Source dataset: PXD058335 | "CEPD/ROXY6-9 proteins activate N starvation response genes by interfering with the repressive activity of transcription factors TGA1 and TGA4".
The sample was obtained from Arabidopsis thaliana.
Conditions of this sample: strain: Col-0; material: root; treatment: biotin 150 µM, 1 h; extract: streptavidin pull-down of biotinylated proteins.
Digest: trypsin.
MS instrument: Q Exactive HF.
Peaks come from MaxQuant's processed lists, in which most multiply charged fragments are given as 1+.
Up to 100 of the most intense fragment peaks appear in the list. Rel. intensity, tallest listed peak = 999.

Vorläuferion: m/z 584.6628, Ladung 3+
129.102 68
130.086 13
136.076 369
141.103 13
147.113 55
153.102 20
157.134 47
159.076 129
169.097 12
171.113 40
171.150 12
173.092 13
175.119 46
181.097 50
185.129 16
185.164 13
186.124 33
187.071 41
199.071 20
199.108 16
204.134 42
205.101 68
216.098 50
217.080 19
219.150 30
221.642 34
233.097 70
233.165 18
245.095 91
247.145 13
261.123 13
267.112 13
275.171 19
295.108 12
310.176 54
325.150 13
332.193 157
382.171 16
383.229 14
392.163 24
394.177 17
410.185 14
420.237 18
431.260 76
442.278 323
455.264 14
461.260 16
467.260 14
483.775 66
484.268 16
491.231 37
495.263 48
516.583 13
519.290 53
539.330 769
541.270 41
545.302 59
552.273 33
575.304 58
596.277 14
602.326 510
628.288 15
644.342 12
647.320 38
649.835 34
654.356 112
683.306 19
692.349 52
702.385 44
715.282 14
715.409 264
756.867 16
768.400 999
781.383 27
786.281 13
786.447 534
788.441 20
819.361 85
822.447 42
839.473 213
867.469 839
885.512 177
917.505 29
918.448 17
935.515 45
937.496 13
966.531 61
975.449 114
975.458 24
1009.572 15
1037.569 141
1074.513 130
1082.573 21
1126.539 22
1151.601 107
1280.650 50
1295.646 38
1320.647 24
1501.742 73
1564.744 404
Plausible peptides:
1. RPATS[Formyl]LNVVALGNVGAGK	toss-up
2. RPAT[Formyl]SLNVVALGNVGAGK	long shot
3. [Formyl]-RPATSLNVVALGNVGAGK	long shot
Observed mass: 1750.967 Da
Peak labels for the first candidate: y1+ (147.113) | y2+ (204.134) | y3+ (275.171) | y4+ (332.193) | y5+ (431.260) | y6+ (545.302) | y7+ (602.326) | y8+ (715.409) | y9+ (786.447) | y10+ (885.512) | b5+ (541.270) | b6+ (654.356) | b7+ (768.400) | b8+ (867.469) | b9+ (966.531) | b9++ (483.775) | b10+ (1037.569) | b10++ (519.290) | y1-H2O+ (129.102) | y1-NH3+ (130.086) | y2-H2O+ (186.124) | b14-NH3++ (702.385) | a8+ (839.473) | a10+ (1009.572) | int. PA-CO (141.103) | int. AL-CO (157.134) | int. PA (169.097) | int. VA (171.113) | int. AT (173.092) | int. AL (185.129) | int. TS[Formyl]-H2O (199.071) | int. TS[Formyl] (217.080)